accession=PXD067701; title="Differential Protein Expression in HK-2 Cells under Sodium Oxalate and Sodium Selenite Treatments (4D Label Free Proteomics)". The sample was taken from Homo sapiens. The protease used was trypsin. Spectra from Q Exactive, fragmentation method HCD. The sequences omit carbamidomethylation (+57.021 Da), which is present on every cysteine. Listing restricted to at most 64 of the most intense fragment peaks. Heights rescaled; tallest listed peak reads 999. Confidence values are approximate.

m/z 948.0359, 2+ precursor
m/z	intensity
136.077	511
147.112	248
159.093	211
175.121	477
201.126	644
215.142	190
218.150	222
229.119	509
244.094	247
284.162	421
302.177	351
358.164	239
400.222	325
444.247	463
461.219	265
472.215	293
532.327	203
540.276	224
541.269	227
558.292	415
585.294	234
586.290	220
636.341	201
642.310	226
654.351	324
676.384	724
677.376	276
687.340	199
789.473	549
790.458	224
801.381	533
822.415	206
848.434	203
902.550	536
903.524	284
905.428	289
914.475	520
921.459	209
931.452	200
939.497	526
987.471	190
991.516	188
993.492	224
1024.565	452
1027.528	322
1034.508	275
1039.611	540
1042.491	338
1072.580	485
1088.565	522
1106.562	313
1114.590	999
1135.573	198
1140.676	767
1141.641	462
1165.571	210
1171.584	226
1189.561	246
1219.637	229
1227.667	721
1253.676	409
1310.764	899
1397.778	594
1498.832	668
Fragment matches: y1 (175.12); y4 (532.33); y6 (676.38); y7 (789.47); y8 (902.55); y9 (1039.61); y10 (1140.68); y12 (1310.76); b2 (229.12); b3 (358.16); b4 (472.22); b5 (585.29); b6 (642.31); b9 (993.49); b10-H2O (1088.57); a2 (201.13); prec-NH3++ (939.50)
Shortlist:
1) DLENLGLTHLIGSPFLR: 0.99
Mods: none | Calculated mass: 1894.0312 Da | Protein match: Nucleolar protein 10 (NOL10, Q9BSC4) | Taxon: Homo sapiens